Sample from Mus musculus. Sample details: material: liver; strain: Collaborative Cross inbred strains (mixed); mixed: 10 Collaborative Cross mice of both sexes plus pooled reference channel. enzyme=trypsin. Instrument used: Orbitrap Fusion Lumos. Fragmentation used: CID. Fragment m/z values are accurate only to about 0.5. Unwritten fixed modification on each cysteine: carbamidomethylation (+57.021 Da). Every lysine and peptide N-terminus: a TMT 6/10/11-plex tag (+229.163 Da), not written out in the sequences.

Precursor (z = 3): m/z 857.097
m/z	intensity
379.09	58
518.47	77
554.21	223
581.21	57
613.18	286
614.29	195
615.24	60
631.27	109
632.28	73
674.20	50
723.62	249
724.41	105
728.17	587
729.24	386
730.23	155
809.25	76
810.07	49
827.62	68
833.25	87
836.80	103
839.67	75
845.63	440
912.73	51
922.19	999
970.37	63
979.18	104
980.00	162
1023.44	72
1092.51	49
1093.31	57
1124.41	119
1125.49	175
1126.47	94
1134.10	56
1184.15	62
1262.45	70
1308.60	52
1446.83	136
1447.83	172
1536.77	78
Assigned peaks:
b6 922.19
b4 728.17
y5 613.18
y13^2 723.62
b8 1124.41
y11^2 631.27
b16^2 979.18
y7 809.25
b7 1023.44
b10 1308.60
y7 M+1 810.07
Candidate: SPWQPPTTPSPEPEPVPEPDR
Estimated probability: 90%
Modified residues: only the fixed ones | Chemical formula: C113[13C]4H174N27[15N]O37 | Explained intensity: 44% | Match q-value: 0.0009 | Protein match: Protein-glutamine gamma-glutamyltransferase K (Tgm1, A0A0R4J293) | Residues: 14-34 | Organism: Mus musculus | Measured neutral mass: 2568.269 Da